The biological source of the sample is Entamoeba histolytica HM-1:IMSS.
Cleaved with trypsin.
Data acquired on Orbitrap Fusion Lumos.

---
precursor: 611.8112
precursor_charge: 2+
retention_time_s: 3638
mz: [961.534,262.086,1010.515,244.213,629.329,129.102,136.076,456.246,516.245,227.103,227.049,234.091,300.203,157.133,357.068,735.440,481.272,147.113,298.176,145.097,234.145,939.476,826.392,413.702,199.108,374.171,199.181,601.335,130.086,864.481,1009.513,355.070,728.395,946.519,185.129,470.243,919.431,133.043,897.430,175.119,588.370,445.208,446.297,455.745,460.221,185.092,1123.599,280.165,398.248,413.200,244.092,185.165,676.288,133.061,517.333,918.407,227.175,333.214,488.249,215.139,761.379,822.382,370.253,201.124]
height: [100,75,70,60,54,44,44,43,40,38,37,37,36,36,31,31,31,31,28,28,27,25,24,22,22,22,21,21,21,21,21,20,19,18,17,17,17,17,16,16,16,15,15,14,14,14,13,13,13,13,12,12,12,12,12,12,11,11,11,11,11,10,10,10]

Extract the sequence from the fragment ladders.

A precursor at m/z 611.8112 with charge 2+ means a neutral mass of 1221.608 Da.

y ladder (C-terminus first), start = water + proton (19.018):
y1 147.113: +128.095 = K
y2 234.145: +87.032 = S
y3 333.214: +99.069 = V
y4 446.297: +113.083 = L/I
y5 517.333: +71.036 = A
y6 588.370: +71.037 = A
y7 735.440: +147.070 = F
y8 864.481: +129.041 = E
y9 961.534: +97.053 = P
From the final y ion to the whole peptide (MH+): 261.08 = a gap that fits C(+57.02) + T, or M(+15.99) + N (order open)

Together the steps give <261.08>PEFAALVSK, with each open stretch written as its mass. Any L could be I.

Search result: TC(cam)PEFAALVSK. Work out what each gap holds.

Gap 261.08 -> TC(cam) (261.078)
Whole peptide: calculated 1221.606 Da, measured 1221.608.

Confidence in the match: high, 99%
Labelled peaks:
129.102 y1-H2O
130.086 y1-NH3
133.043 immonium C(cam)
147.113 y1
234.091 a2
234.145 y2
262.086 b2
333.214 y3
374.171 internal-PEF
445.208 internal-PEFA
446.297 y4
481.272 y9^2
516.245 internal-PEFAA
517.333 y5
588.370 y6
629.329 internal-PEFAAL
735.440 y7
864.481 y8
961.534 y9